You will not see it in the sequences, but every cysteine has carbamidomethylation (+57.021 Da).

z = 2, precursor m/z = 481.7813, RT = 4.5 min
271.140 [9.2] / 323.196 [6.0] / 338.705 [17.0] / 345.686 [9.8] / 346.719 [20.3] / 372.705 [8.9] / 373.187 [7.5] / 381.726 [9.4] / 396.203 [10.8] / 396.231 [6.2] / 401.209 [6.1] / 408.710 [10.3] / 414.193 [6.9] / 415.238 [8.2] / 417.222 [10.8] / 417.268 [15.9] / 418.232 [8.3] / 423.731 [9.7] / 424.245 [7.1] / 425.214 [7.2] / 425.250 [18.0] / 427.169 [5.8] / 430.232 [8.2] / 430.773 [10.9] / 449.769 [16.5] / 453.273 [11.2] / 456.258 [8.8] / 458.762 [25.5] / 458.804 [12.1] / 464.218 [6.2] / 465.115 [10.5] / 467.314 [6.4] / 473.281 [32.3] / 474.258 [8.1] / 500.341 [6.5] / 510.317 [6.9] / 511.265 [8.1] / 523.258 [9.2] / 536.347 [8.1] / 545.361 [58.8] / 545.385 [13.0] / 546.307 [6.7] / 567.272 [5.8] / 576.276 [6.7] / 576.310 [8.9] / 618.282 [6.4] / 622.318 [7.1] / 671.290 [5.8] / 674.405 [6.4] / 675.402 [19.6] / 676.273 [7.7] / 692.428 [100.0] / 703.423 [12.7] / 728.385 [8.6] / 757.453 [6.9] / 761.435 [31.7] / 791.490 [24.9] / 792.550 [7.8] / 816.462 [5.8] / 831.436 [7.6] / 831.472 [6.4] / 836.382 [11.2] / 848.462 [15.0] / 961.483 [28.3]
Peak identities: 417.268 y3+ +NKR; 545.361 y4+ +K; 692.428 y5+ +F; 346.719 y5++; 791.490 y6+ +V; 453.273 y7++ +N; 271.140 b3+ +GNV; 546.307 b5+ +FK; 675.402 y5-NH3+
Possible peptides:
1. GNVFKNKR (prob. 0.98)
Chemical formula: C42H71N15O11
Bond coverage: 5 of 7
Order not shown by the fragments: N6-R8

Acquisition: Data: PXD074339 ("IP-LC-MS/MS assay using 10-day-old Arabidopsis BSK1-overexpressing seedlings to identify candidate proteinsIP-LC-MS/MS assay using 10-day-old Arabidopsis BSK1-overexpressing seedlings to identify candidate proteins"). Organism of origin: Arabidopsis thaliana. The digesting enzyme was trypsin. For these measurements the instrument was timsTOF Pro and fragmentation was done by CID.